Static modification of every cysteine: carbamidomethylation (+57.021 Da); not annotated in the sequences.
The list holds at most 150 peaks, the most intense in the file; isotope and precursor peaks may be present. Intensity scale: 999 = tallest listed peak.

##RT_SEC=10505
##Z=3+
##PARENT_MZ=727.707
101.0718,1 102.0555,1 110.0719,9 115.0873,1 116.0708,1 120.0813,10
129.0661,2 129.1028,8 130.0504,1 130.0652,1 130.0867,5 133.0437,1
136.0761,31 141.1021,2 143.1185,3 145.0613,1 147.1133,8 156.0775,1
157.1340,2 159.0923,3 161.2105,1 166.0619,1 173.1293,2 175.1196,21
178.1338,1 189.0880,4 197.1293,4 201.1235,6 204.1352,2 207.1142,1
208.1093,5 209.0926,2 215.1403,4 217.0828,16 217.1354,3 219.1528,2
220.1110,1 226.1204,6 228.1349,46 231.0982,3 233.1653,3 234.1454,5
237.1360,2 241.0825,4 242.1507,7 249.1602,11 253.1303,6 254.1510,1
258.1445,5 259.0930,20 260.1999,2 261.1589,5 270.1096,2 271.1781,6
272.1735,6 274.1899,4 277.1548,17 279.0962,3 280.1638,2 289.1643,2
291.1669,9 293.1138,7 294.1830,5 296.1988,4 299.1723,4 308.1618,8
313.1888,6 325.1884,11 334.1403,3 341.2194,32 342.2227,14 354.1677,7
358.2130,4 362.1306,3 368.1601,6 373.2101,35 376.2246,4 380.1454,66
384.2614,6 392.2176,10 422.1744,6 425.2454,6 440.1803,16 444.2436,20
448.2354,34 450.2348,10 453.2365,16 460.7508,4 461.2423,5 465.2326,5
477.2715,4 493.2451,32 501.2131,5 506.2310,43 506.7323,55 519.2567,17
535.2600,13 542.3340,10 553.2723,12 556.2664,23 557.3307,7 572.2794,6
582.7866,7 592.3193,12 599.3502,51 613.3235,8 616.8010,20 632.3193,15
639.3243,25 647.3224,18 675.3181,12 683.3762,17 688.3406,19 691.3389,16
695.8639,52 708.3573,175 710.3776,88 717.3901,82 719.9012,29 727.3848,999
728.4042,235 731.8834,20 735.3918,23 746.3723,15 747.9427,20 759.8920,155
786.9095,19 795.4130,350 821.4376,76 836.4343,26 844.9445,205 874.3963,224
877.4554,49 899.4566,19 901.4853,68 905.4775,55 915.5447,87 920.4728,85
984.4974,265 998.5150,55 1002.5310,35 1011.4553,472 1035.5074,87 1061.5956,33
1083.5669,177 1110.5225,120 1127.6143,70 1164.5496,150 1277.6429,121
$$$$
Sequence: TDYLVAGALLEDGRDVTTGSK
Estimated probability: 99%
Other contenders: none close
PTMs: none | Molecular formula: C93H153N25O35 | Calculated monoisotopic mass: 2180.0961 Da | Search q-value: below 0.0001 | Measured neutral mass: 2180.099 Da | Residues the ladder does not order: T1-D2, L4-V5, G7-A8, G13-T17
Annotation:
102.0555 → imm(E)
129.1028 → y1-H2O
130.0867 → y1-NH3
136.0761 → imm(Y)
147.1133 → y1
189.0880 → a2
217.0828 → b2
228.1349 → internal VAG
234.1454 → y2
242.1507 → internal GAL
291.1669 → y3
299.1723 → internal VAGA
313.1888 → internal AGAL
341.2194 → internal LVAG
342.2227 → internal LVAG isotope
362.1306 → b3-H2O
376.2246 → internal YLV
380.1454 → b3
392.2176 → y4
460.7508 → y9 2+
582.7866 → y11 2+
639.3243 → y12 2+
695.8639 → y13 2+
759.8920 → y15 2+
786.9095 → y16-NH3 2+
795.4130 → y16 2+
836.4343 → y17-NH3 2+
901.4853 → y18 2+
920.4728 → y9
1035.5074 → y10
1164.5496 → y11
1277.6429 → y12

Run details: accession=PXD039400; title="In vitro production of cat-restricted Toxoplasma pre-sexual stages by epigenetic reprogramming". Organisms in this study: Homo sapiens and Toxoplasma gondii RH. Experimental condition: strain: RH AP2XII-1 mAID / AP2XI-2 mAID; material: infected human foreskin fibroblast cells; genotype: AP2XII-1 and AP2XI-2 conditional double knockdown (auxin-inducible degron); treatment: indole-3-acetic acid (AP2 depletion); time: 48 h; medium: DMEM with 10% fetal bovine serum. Digestion protease: trypsin. Recorded on Q Exactive HF.